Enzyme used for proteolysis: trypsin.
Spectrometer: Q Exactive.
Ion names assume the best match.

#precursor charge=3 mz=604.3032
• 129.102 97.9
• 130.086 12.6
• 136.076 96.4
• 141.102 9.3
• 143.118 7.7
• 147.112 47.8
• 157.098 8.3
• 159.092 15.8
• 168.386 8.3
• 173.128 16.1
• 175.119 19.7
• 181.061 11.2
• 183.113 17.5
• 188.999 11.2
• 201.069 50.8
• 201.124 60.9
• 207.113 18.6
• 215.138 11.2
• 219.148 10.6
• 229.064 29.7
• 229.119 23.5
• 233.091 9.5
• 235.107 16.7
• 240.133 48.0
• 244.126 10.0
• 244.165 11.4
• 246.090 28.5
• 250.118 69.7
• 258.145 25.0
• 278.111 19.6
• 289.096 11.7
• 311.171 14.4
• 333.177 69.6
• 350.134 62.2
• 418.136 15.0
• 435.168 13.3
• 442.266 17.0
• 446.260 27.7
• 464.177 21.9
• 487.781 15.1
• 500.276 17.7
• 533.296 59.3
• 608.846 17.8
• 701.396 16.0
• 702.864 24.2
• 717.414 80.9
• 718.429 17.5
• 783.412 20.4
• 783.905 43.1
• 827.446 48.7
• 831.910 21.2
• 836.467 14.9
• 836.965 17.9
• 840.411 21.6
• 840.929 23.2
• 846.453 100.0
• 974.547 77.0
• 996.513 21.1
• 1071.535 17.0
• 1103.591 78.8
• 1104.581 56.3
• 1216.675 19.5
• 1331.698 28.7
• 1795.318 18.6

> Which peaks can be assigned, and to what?
129.102 -> y1-H2O, 130.086 -> y1-NH3, 136.076 -> immonium Y, 147.112 -> y1, 173.128 -> internal SL-CO, 183.113 -> internal SL-H2O, 201.124 -> internal SL, 207.113 -> internal YA-CO, 229.064 -> b2-NH3, 229.119 -> internal DI, 235.107 -> internal YA, 246.090 -> b2, 250.118 -> internal NY-CO, 258.145 -> y2-H2O, 278.111 -> internal NY, 333.177 -> y3, 350.134 -> internal YAD, 442.266 -> internal KEIA, 446.260 -> y4, 464.177 -> internal NYAD, 487.781 -> y9++, 533.296 -> y5, 608.846 -> y11++, 717.414 -> y7, 783.412 -> y14++, 831.910 -> y15-NH3++, 846.453 -> y8, 974.547 -> y9, 1103.591 -> y10, 1216.675 -> y11, 1331.698 -> y12

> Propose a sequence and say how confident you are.
1. MNYADIEKEIASLGEK (very high)

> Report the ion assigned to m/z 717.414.
Assignment for m/z 717.414: y7, i.e. the last 7 residues (IASLGEK), charge 1+.

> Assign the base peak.
The peak at m/z 846.453 is y8: the last 8 residues (EIASLGEK), charge 1+.

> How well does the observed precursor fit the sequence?
Computed m/z 604.3012, giving +3.3 ppm error.

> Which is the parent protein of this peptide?
Dihydrolipoyllysine-residue succinyltransferase component of 2-oxoglutarate dehydrogenase complex, mitochondrial (MEDL_41700, A0A8S3TBG8), residues 353 to 368.